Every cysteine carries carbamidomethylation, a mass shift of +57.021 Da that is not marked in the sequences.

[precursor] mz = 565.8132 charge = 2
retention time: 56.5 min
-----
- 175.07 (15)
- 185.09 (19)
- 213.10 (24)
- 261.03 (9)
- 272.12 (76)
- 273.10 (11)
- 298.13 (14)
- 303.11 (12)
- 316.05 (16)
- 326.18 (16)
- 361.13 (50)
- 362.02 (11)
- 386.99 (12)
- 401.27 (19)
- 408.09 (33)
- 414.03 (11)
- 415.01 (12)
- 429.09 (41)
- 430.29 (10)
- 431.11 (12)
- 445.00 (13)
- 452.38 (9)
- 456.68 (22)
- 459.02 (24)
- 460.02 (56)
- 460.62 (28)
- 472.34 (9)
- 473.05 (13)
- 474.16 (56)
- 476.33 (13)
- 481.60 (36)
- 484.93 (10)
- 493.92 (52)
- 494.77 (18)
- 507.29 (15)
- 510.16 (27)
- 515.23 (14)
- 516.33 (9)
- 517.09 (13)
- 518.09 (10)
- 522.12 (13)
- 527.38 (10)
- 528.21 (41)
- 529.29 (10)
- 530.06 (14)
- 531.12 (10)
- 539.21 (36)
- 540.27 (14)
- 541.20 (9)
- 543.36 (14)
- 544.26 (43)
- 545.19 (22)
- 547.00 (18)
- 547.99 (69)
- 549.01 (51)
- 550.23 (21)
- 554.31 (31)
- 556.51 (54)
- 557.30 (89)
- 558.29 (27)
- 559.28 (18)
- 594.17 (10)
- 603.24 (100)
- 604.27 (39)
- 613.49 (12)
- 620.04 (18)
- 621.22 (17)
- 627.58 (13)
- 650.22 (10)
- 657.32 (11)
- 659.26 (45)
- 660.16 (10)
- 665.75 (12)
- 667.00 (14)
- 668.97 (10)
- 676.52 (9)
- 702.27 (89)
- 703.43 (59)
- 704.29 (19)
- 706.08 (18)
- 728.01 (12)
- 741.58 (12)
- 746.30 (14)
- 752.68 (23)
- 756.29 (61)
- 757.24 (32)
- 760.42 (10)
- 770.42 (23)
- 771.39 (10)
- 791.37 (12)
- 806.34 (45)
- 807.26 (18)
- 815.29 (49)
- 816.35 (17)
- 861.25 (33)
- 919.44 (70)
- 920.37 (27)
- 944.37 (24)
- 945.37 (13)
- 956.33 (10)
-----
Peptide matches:
1) VSEIVEIWR	0.65
2) VSEIVELWR	0.35
The sequence fits with Ile and with Leu.
Fragment annotation under the best match:
175.07,y(1)+
298.13,b(3)-H2O+
316.05,b(3)+
361.13,y(2)+
362.02,y(2)+ isotope
408.09,y(6)++
429.09,b(4)+
430.29,b(4)+ isotope
474.16,y(3)+
510.16,b(5)-H2O+
528.21,b(5)+
529.29,b(5)+ isotope
556.51,p-H2O++
603.24,y(4)+
604.27,y(4)+ isotope
657.32,b(6)+
702.27,y(5)+
770.42,b(7)+
771.39,b(7)+ isotope
815.29,y(6)+
816.35,y(6)+ isotope
944.37,y(7)+
945.37,y(7)+ isotope
956.33,b(8)+

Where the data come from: Digestion protease: trypsin. The experiment used CID for fragmentation. Fragments were measured at unit resolution, so match them within 0.5 m/z.